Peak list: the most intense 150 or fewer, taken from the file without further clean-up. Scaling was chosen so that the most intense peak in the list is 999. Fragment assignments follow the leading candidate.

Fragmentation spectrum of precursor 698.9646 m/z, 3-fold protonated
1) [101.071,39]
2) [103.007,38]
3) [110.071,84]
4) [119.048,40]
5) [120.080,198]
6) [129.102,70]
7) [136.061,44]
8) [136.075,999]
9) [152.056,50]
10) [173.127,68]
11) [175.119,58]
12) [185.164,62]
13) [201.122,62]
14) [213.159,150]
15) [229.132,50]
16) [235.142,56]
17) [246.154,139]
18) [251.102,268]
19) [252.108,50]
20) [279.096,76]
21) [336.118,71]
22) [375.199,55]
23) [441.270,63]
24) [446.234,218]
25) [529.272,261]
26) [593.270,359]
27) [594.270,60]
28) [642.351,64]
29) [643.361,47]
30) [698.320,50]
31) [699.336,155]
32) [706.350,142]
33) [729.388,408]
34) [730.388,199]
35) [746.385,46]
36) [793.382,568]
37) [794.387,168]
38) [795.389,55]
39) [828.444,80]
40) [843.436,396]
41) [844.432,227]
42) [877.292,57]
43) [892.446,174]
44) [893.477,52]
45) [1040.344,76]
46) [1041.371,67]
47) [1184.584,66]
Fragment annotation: 175.119 y1, 246.154 y2, 375.199 y3, 446.234 y4, 593.270 y5, 706.350 y6, 793.382 y7, 892.446 y8, 279.096 b2, 336.118 b3, 877.292 b8, 1040.344 b9, 229.132 y2-NH3, 529.272 y5-CH4SO, 642.351 y6-CH4SO, 729.388 y7-CH4SO, 251.102 a2, 173.127 internal SL-CO, 201.122 internal SL, 136.075 immonium Y, 252.108 a2 M+1, 594.270 y5 M+1, 730.388 y7-CH4SO M+1, 794.387 y7 M+1, 795.389 y7 M+2
Best match: DYGYM(ox)SSGYYVSLM(ox)AEAR
Posterior probability: 99%
Elemental formula: C91H131N21O32S2 | Theoretical neutral mass: 2093.8710 Da | Mass error: +0.4 ppm | Backbone bonds with an ion: 12 of 17 | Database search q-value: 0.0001 | Source protein: Ribosomal protein S6 modification protein-related protein (VC_2333, Q9KPN3) | Position in protein: 49-66 | Organism: Vibrio cholerae

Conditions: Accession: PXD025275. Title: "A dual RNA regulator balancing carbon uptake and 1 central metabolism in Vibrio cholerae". The sample material stems from Vibrio cholerae O1 biovar El Tor str. N16961. Sample conditions: material: cell lysate immunoprecipitate; genotype: wild type with SPA-tagged vcdP over-expression plasmid; treatment: anti-FLAG pull-down; medium: LB; time: mid-log phase. Enzyme used for proteolysis: trypsin. MS2 spectra: HCD, acquired on Q Exactive Plus.